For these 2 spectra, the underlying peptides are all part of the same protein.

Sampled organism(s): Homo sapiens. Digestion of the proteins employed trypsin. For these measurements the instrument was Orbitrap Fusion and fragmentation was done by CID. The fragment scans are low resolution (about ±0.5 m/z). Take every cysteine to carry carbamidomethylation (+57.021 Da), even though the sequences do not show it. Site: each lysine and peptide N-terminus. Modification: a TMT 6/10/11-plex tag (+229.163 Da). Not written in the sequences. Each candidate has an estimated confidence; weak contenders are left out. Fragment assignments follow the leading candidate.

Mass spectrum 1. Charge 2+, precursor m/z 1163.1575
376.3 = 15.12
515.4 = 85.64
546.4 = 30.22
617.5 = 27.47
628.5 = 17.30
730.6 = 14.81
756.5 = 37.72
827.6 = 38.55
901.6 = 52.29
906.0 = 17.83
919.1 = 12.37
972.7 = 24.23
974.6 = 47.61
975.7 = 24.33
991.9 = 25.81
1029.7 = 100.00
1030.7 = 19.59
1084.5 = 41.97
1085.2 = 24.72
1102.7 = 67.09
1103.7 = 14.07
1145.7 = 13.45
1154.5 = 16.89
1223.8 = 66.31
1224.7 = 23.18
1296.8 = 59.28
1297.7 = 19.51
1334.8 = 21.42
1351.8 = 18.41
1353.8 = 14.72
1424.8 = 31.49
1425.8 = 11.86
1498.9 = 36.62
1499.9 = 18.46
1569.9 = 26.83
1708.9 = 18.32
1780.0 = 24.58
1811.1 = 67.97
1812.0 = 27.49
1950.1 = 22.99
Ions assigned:
ion	m/z
y1 +K	376.3
y3 +GL	546.4
y4 +A	617.5
y5 +L	730.6
y7 +GN	901.6
y8 +A	972.7
y9 +G	1029.7
y11 +GH	1223.8
y12 +Q	1351.8
y13 +F	1498.9
y14 +A	1569.9
y16 +LQ	1811.1
y16^2	906.0
b4	628.5
b5 +Q	756.5
b6 +A	827.6
b7 +F	974.6
b8 +Q	1102.7
b10 +GH	1296.8
b11 +G	1353.8
b12 +A	1424.8
b15 +GNL	1708.9
b16 +A	1780.0
b17^2 +G	919.1
b18 +L	1950.1
y12-NH3	1334.8
b3 or y9^2	515.4
prec-H2O^2	1154.5
b7 iso1	975.7
y9 iso1	1030.7
b8 iso1	1103.7
y11 iso1	1224.7
b10 iso1	1297.7
b12 iso1	1425.8
y13 iso1	1499.9
y16 iso1	1812.0
Hits:
* IGDLQAFQGHGAGNLAGLK 0.99

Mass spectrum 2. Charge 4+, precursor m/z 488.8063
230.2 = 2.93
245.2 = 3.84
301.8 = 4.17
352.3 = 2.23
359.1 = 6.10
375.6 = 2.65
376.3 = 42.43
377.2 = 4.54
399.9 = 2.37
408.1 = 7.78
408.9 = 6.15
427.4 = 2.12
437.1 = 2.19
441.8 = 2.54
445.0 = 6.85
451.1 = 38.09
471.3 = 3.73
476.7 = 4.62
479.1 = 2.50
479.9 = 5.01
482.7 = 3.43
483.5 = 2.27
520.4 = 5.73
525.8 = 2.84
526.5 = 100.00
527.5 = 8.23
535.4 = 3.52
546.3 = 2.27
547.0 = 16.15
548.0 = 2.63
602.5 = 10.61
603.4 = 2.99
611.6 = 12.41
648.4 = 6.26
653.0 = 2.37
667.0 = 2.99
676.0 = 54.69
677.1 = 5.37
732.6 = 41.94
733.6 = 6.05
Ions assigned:
ion	m/z
y1 +K	376.3
y3 +LL	602.5
y7^2	653.0
y10^3 +TGL	526.5
b3 +FTG	535.4
b4 +L	648.4
b6^2 +SK	547.0
b7^2 +E	611.6
b8^2 +E	676.0
b9^2 +L	732.6
y3 iso1	603.4
Hits:
* FTGLSKEELLK 0.99

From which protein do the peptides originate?
Amino acid transporter heavy chain SLC3A2 (SLC3A2, P08195).

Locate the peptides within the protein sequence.
FTGLSKEELLK (161-171), IGDLQAFQGHGAGNLAGLK (227-245).

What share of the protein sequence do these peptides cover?
Residues covered: 30; residues in the protein: 630; coverage: 5%.